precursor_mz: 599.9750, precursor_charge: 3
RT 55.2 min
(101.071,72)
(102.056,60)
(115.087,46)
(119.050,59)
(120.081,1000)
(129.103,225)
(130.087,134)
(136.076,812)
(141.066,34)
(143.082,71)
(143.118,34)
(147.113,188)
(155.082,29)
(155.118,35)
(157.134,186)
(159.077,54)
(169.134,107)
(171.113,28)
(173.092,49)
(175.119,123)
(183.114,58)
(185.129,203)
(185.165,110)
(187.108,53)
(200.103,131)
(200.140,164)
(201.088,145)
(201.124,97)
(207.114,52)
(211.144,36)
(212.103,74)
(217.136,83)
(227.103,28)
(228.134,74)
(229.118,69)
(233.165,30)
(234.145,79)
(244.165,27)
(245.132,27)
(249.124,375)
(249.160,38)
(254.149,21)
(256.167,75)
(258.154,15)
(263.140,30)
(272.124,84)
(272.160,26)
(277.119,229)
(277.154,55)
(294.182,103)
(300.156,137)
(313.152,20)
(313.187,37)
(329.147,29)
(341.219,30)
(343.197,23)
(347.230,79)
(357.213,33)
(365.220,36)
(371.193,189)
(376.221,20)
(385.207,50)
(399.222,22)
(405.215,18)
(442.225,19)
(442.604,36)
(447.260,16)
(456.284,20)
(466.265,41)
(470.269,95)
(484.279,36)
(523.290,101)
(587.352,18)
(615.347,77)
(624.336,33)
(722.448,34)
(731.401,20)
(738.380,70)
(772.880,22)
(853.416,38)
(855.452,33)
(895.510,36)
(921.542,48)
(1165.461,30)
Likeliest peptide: LAAEVIDAYNNTGTAFK
ID confidence: very strong
Modified residues: none
Chemical formula: C80H124N20O27
Monoisotopic mass: 1796.8945 Da
Matched intensity: 61%
Bonds covered: 11 of 16
Precursor neutral mass: 1796.903 Da
Residues whose order the peaks leave open: L1-A2, I6-N10
Fragment assignments:
  102.056 E immonium
  115.087 internal AA-CO
  120.081 F immonium
  129.103 y1-H2O+
  130.087 y1-NH3+
  136.076 Y immonium
  141.066 internal TG-H2O
  143.082 internal AA
  147.113 y1+
  155.082 internal TA-H2O
  157.134 a2+
  159.077 internal TG
  173.092 internal TA
  183.114 y3++
  185.129 b2+
  201.088 internal AE
  201.124 internal EV-CO
  229.118 internal EV
  256.167 b3+
  272.124 internal AAE
  277.154 y2-NH3+
  294.182 y2+
  300.156 internal AEV
  357.213 a4+
  365.220 y3+
  371.193 internal AAEV
  385.207 b4+
  399.222 internal VIDA
  456.284 a5+
  466.265 y4+
  484.279 b5+
  523.290 y5+
  624.336 y6+
  738.380 y7+

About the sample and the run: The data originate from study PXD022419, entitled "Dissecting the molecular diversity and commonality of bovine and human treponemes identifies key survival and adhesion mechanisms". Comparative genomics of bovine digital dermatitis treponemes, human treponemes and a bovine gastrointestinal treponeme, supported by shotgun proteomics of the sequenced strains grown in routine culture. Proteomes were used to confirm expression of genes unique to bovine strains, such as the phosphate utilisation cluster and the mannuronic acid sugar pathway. The protein sample was treated with trypsin for digestion. Mass spectrometer: Q Exactive.